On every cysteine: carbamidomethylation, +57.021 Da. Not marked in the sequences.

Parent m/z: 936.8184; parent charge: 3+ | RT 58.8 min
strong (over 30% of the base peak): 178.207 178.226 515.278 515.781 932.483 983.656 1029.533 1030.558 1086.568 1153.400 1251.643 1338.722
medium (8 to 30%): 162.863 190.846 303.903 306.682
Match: AK[GG]AADRLPNLSSPSAEGPPGPPSGPAPR [60%] or another sequence or form [40%]
Measured neutral mass: 2807.433 Da
Marked peaks:
1086.568: y12
1029.533: y11
515.781: y11 2+ M+1
515.278: y11 2+
932.483: y10
1338.722: b12

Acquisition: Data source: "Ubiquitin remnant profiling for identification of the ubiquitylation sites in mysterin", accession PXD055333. The specimen is from Homo sapiens. HEK293T lysates trypsin-digested; K-ε-GG ubiquitin remnant peptides enriched (PTMScan kit); EASY-nLC 1200 C18 120-min gradient; Orbitrap Fusion Lumos DDA, HCD 30%. Digestion protease: trypsin. The instrument was Orbitrap Fusion Lumos, and the fragmentation method was HCD.